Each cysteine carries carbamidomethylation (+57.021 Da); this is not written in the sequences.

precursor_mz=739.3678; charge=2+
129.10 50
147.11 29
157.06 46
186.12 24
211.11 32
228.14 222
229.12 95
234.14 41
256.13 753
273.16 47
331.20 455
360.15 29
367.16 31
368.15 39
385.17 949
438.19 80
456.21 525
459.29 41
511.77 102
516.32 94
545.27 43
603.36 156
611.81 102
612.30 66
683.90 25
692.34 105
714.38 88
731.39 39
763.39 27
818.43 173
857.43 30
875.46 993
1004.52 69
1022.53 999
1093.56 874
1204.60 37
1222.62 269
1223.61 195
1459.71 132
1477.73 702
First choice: [+27.9949]-QVEAFGSQSGKPSK (confidence 90%)
Mods: formylation on the N-terminus; Formula: C63H100N18O23; Mass error: +0.1 ppm; Explained intensity: 91%; Bond coverage: 11 of 13; Protein: Peptidyl-prolyl cis-trans isomerase (LOC113500627, A0A7E5WAQ5); Organism: Trichoplusia ni
Identified fragments: y1-H2O 129.10, y1 147.11, b1 157.06, internal GK 186.12, internal VE-H2O 211.11, a2 228.14, internal VE 229.12, y2 234.14, b2 256.13, internal SGK 273.16, y3 331.20, internal GSQS 360.15, b3-H2O 367.16, b3-NH3 368.15, b3 385.17, b4-H2O 438.19, b4 456.21, y4 459.29, y10 2+ 511.77, y5 516.32, y12 2+ 611.81, y7-NH3 714.38, y8 818.43, y9 875.46, y10-H2O 1004.52, y10 1022.53, y11 1093.56, y12-H2O 1204.60, y12 1222.62, p 1477.73

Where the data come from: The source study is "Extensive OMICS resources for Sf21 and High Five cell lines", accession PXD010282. The study's record names Spodoptera frugiperda and Trichoplusia ni. Sample conditions: strain: High Five; material: cells; extract: tryptic peptides, high pH reversed-phase prefractionated; method: MaxQuant Andromeda peak list, HCD FTMS. Protease for the digest: trypsin. Fragment peaks have been charge-reduced to 1+ wherever their charge could be determined.